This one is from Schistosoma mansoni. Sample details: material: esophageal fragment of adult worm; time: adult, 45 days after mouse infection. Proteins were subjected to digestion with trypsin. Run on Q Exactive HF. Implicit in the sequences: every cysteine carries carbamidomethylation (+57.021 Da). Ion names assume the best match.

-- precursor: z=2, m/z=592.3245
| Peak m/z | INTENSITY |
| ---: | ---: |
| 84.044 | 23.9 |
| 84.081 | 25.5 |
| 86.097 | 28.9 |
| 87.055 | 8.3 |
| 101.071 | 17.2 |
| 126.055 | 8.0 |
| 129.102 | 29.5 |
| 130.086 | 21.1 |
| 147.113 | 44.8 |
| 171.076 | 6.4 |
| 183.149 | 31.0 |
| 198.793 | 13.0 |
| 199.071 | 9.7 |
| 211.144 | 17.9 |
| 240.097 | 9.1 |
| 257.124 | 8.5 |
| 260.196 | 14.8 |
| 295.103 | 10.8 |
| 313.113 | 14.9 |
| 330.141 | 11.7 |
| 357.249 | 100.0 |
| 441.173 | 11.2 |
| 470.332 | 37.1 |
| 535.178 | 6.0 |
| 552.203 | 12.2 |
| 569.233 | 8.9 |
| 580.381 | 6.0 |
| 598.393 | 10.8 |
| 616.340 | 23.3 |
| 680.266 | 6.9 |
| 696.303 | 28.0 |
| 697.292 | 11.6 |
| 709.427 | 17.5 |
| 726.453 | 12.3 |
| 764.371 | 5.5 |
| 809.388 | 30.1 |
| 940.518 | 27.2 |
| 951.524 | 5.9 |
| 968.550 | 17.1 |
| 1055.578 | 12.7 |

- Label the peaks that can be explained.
  357.249 → y3+
147.113 → y1+
470.332 → y4+
183.149 → int. LP-CO
809.388 → b7-H2O+
129.102 → y1-H2O+
86.097 → immonium L/I
696.303 → b6-H2O+
84.081 → immonium K-NH3
84.044 → immonium Q-NH3
130.086 → y1-NH3+
211.144 → int. LP
709.427 → y6-NH3+
101.071 → a1+
968.550 → y8+
313.113 → b3-NH3+
260.196 → y2+
1055.578 → y9+
726.453 → y6+
330.141 → b3+
697.292 → b6-NH3+
441.173 → b4-NH3+
598.393 → y5+
199.071 → b2-NH3+
569.233 → b5-NH3+
257.124 → int. QQ
87.055 → immonium N
951.524 → y8-NH3+

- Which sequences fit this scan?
  QSNQQQLPIK, 0.99

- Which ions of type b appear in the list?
  b3.

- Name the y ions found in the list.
  y1, y2, y3, y4, y5, y6, y8 and y9.